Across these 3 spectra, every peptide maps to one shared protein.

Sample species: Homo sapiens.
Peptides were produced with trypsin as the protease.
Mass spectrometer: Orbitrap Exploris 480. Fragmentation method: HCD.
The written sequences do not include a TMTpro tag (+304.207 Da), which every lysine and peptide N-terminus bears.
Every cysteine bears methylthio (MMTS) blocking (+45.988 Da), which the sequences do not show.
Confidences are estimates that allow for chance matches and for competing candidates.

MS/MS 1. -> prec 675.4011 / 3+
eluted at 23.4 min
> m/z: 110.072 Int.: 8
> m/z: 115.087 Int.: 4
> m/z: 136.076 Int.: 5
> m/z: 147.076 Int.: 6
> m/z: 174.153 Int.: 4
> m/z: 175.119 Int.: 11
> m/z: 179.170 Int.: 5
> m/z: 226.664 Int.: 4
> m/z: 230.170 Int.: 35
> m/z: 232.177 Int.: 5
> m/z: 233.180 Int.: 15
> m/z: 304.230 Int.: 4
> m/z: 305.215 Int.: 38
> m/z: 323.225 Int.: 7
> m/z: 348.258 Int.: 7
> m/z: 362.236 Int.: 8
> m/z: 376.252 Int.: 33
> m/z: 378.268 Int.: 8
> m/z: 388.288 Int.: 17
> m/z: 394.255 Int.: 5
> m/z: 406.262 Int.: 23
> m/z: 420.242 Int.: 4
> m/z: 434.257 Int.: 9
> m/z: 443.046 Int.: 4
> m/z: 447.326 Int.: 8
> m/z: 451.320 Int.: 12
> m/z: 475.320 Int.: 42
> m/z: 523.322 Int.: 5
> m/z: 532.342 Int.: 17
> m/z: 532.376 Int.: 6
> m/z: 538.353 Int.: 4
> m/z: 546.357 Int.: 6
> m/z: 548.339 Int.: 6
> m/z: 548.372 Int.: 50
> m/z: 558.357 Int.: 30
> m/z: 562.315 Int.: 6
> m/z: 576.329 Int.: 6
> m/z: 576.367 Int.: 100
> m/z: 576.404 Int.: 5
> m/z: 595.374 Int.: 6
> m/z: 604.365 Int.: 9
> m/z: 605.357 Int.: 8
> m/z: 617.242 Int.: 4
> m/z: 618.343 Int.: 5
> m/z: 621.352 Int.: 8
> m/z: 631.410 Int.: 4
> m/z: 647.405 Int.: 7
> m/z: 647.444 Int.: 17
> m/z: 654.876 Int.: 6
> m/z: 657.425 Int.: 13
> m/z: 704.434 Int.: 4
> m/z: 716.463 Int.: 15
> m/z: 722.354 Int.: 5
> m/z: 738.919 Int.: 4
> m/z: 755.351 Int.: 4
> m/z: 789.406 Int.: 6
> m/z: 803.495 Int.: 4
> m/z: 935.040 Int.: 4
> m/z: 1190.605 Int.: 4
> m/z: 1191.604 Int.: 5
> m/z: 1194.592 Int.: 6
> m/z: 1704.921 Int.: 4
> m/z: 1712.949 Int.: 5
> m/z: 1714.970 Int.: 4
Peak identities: y1 +K at 451.32, y2 +P at 548.37, y4 +PA at 716.46, y5 +S at 803.50, b1 +T at 406.26, b3 +PD at 618.34, b5 +GN at 789.41, b7++ +KS at 654.88, b9++ +PA at 738.92, a1 at 378.27, a2 at 475.32, intact tag at 305.22
Ranking:
1. TPDGNKSPAPK (99%)

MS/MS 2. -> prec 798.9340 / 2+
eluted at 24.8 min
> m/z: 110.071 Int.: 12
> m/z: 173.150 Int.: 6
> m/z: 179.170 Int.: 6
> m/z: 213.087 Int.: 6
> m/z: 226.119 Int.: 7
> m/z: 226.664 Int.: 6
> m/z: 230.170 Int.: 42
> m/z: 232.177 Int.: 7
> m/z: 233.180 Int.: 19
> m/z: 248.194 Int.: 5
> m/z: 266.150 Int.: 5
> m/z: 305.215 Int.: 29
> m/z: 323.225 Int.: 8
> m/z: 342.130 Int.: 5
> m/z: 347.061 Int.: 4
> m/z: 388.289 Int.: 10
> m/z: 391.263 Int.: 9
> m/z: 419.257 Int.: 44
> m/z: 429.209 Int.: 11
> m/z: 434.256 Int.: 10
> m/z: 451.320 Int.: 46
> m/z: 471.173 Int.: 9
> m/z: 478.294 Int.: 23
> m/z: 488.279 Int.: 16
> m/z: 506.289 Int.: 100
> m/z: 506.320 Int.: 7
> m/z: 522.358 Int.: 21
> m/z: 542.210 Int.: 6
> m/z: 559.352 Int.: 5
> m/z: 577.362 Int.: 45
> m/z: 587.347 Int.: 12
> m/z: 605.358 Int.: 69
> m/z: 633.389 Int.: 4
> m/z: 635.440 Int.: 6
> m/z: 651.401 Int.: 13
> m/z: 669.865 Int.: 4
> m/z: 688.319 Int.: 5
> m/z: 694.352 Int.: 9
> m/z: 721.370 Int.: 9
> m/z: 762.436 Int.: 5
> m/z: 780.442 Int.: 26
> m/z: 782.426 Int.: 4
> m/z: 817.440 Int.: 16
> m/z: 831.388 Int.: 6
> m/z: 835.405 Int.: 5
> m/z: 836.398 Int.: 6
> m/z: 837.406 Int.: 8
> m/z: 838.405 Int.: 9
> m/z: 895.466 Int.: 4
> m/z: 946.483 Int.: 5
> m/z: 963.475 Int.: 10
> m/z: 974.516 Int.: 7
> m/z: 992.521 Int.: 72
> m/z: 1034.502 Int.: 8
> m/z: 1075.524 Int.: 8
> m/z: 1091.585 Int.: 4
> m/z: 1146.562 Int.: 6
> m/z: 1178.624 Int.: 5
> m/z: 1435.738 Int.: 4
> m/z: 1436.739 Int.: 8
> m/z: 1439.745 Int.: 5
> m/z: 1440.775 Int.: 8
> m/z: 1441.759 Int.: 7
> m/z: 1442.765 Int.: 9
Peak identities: y1 +K at 451.32, y2 +A at 522.36, y3 +E at 651.40, y4 +E at 780.44, y5 +D at 895.47, y6 +P at 992.52, y7 +V at 1091.59, y8 +S at 1178.62, b1 +N at 419.26, b2 +S at 506.29, b3 +V at 605.36, b5 +PD at 817.44, b6 +E at 946.48, b7 +E at 1075.52, b8 +A at 1146.56, y3-H2O at 633.39, y4-H2O at 762.44, y6-H2O at 974.52, b2-H2O at 488.28, b3-H2O at 587.35, a1 at 391.26, a2 at 478.29, a3 at 577.36, internal-PD at 213.09, internal-PDE at 342.13, internal-PDEE at 471.17, internal-PDEEA at 542.21, intact tag at 305.22
Ranking:
1. NSVPDEEAK (99%)

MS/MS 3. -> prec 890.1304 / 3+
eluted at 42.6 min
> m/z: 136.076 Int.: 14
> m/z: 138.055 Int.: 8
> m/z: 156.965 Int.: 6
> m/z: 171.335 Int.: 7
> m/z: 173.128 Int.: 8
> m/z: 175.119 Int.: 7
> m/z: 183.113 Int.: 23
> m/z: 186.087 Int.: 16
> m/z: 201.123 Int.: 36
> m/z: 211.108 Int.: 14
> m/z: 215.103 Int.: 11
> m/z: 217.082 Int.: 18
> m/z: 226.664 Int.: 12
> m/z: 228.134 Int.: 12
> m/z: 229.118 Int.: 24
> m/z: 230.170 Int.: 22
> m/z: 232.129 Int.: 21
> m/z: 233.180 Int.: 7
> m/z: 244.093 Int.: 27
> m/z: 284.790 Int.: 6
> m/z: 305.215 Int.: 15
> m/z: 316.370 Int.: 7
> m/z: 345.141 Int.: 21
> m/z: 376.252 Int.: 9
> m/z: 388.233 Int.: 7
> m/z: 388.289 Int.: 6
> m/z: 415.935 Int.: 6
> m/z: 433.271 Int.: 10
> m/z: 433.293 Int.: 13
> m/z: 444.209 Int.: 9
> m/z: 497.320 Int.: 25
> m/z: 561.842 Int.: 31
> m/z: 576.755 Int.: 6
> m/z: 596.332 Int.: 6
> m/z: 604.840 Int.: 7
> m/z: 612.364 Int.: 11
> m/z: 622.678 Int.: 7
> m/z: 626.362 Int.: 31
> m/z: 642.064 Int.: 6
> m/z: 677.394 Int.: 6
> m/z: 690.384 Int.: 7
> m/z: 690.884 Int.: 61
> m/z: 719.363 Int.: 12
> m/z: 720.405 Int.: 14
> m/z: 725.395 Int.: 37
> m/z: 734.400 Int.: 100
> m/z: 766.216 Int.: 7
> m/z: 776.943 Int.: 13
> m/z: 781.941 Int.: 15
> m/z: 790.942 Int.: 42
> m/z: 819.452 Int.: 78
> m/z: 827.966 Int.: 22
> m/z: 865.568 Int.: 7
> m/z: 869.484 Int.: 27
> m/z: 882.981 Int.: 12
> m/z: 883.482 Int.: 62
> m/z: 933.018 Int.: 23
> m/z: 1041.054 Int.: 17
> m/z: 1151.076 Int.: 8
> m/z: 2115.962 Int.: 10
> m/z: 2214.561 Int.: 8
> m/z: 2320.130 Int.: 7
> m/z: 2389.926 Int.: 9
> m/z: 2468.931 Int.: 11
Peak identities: y2 +VN at 232.13, b1 +Q at 433.27, b2 +K at 865.57, b2++ at 433.29, b3++ +Q at 497.32, b4++ +E at 561.84, b5++ +E at 626.36, b6++ +E at 690.88, b7++ +S at 734.40, b8++ +L at 790.94, b9++ +G at 819.45, b10++ +Q at 883.48, b11++ +V at 933.02, b13++ +TD at 1041.05, y2-NH3 at 215.10, b7-H2O++ at 725.40, b8-H2O++ at 781.94, internal-SL-CO at 173.13, internal-SL-H2O at 183.11, internal-GQ at 186.09, internal-SL at 201.12, internal-VE-H2O at 211.11, internal-ES at 217.08, internal-QV at 228.13, internal-VE at 229.12, internal-DQ at 244.09, internal-TDQ at 345.14, internal-QVTD at 444.21, intact tag at 305.22
Ranking:
1. QKQEEESLGQVTDQVEVN (99%)

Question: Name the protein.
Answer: Caldesmon (CALD1, Q05682).

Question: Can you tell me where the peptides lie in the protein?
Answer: QKQEEESLGQVTDQVEVN (52-69), NSVPDEEAK (72-80), TPDGNKSPAPK (753-763).

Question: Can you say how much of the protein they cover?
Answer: 38 of its 793 residues (5%).